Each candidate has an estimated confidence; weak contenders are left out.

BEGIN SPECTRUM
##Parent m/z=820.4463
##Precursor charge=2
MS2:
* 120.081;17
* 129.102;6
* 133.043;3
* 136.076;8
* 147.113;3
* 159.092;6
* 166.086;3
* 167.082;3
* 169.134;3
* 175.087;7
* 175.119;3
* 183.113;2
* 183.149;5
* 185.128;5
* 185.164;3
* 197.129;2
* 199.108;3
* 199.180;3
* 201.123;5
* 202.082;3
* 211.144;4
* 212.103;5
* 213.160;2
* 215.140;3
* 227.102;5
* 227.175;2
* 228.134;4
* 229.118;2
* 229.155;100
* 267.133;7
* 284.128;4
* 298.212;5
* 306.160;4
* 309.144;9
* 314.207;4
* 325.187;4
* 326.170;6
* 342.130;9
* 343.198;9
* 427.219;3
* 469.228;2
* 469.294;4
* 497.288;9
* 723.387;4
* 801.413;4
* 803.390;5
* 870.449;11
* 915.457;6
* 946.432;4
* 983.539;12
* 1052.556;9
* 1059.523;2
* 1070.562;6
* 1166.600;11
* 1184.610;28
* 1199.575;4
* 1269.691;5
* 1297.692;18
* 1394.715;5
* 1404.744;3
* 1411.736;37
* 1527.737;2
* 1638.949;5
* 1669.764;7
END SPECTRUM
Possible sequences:
  IVFHPEFLSNINPL - secure
Mods: none
Molecular formula: C79H118N18O20
Bond coverage: 9 of 13
From protein: Glycogen [starch] synthase (NEMVEDRAFT_v1g164483, A7RZD4)
Position in protein: 465-478
Protein's organism: Nematostella vectensis
Measured neutral mass: 1638.878 Da
Peak identities: 120.081 (Imm-F); 183.113 (LS-H2O internal); 185.164 (a2); 199.108 (PE-CO internal); 201.123 (LS internal); 202.082 (SN internal); 211.144 (y2-H2O); 212.103 (NP internal); 213.160 (b2); 227.102 (PE internal); 228.134 (NI internal); 229.155 (y2); 325.187 (y3-H2O); 326.170 (y3-NH3); 343.198 (y3); 469.294 (a4); 497.288 (b4); 723.387 (b6); 870.449 (b7); 983.539 (b8); 1052.556 (b9-H2O); 1070.562 (b9); 1166.600 (b10-H2O); 1184.610 (b10); 1269.691 (a11); 1297.692 (b11); 1394.715 (b12-NH3); 1411.736 (b12)

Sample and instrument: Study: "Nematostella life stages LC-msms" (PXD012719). Species: Nematostella vectensis. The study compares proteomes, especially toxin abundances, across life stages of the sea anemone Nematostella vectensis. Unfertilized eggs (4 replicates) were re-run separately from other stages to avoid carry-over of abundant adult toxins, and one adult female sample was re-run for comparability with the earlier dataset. Enzyme: trypsin. Measurements were performed with Q Exactive as the instrument. Processing: isotope clusters collapsed and converted to charge 1; other peaks left as measured.